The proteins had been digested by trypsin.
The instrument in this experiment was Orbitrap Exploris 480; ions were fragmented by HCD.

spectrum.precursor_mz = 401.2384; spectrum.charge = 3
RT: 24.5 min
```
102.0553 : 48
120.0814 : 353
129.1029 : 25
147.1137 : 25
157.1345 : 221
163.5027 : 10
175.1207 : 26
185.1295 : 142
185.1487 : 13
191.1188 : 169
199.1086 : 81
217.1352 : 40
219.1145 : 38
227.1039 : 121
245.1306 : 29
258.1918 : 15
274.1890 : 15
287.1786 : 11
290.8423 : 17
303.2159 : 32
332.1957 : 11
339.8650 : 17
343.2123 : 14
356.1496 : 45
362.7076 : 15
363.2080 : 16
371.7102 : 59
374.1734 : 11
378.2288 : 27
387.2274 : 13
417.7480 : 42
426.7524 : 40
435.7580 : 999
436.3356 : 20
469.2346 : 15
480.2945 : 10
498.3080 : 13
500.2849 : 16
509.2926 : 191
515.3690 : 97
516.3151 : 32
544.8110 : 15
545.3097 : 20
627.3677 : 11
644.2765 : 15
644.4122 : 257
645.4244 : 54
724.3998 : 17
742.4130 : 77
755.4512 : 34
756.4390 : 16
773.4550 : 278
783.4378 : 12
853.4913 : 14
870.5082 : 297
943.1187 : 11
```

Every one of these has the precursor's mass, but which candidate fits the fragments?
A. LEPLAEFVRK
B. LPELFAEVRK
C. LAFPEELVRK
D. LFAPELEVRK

(C)
Matching the b and y ions to the spectrum gives 4 for A, 3 for B, 12 for C and 9 for D.

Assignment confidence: 99%
Peak labels:
* 102.0553 = E immonium
* 120.0814 = F immonium
* 129.1029 = y1-H2O+
* 147.1137 = y1+
* 157.1345 = a2+
* 185.1295 = b2+
* 191.1188 = internal AF-CO
* 199.1086 = internal PE-CO
* 217.1352 = internal FP-CO
* 219.1145 = internal AF
* 227.1039 = internal PE
* 245.1306 = internal FP
* 290.8423 = y7+++
* 303.2159 = y2+
* 332.1957 = b3+
* 339.8650 = y8+++
* 356.1496 = internal PEE
* 374.1734 = internal FPE
* 378.2288 = y6-H2O++
* 387.2274 = y6++
* 426.7524 = y7-H2O++
* 435.7580 = y7++
* 469.2346 = internal PEEL
* 498.3080 = internal ELVR
* 500.2849 = y8-H2O++
* 509.2926 = y8++
* 515.3690 = y4+
* 544.8110 = y9++
* 545.3097 = y9++ M+1
* 644.4122 = y5+
* 724.3998 = internal PEELVR
* 755.4512 = y6-H2O+
* 773.4550 = y6+
* 870.5082 = y7+